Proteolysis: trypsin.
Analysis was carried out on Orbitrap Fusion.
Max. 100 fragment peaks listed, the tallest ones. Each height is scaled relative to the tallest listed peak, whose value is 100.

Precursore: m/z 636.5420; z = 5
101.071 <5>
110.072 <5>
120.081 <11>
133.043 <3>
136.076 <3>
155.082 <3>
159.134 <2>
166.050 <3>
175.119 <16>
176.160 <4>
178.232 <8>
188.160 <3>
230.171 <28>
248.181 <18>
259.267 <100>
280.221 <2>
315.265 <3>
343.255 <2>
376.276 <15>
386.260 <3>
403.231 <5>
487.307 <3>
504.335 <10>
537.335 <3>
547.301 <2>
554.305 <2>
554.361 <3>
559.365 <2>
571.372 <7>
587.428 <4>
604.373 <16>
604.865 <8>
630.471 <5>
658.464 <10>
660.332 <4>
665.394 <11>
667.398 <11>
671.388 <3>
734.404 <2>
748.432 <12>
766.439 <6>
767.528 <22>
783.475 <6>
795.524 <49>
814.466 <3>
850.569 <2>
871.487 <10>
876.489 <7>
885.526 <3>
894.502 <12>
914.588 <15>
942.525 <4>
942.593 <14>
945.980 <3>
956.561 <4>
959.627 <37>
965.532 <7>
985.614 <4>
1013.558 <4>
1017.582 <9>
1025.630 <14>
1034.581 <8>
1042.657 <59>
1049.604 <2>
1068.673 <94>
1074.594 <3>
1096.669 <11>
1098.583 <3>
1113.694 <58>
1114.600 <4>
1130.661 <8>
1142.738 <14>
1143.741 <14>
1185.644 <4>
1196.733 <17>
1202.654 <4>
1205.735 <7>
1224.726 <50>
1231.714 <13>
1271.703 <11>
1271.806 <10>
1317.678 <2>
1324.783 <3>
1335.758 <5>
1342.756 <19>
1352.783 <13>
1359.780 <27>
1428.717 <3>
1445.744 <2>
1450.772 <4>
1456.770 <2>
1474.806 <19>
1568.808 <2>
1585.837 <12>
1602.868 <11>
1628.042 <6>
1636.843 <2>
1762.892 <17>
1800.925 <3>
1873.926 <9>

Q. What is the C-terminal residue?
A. Arginine (R)

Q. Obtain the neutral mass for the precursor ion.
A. Evaluating 5 × (m/z − 1.00728) gives 3177.674 Da.

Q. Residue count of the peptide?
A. Length: 20 residues.

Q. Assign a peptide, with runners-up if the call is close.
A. [TMT6plex]-K[TMT6plex]AHFM[Oxidation]AQQC[Carbamidomethyl]QDQTLK[TMT6plex]QELDR
P(correct): 0.99
Other contenders: n/a

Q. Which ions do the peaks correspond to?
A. 101.071 = immonium Q; 110.072 = immonium H; 120.081 = immonium F; 133.043 = immonium C(cam); 175.119 = y(1); 230.171 = tag ion; 403.231 = y(3); 587.428 = b(1); 630.471 = a(2); 658.464 = b(2); 660.332 = y(5); 671.388 = y(9)-H2O^2; 767.528 = a(3); 795.524 = b(3); 942.593 = b(4); 945.980 = y(13)^2; 1017.582 = y(6); 1025.630 = b(5)-CH4SO; 1096.669 = b(6)-CH4SO; 1130.661 = y(7); 1224.726 = b(7)-CH4SO; 1231.714 = y(8); 1271.703 = b(7)-NH3; 1342.756 = y(9)-NH3; 1352.783 = b(8)-CH4SO; 1359.780 = y(9); 1474.806 = y(10); 1585.837 = y(11)-NH3; 1602.868 = y(11); 1762.892 = y(12); 1873.926 = y(13)-NH3

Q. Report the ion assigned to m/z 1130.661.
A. m/z 1130.661 corresponds to y(7), i.e. the last 7 residues (LKQELDR), charge 1+.

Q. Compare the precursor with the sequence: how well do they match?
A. The mass error is +3.3 ppm, as the calculated m/z is 636.5399.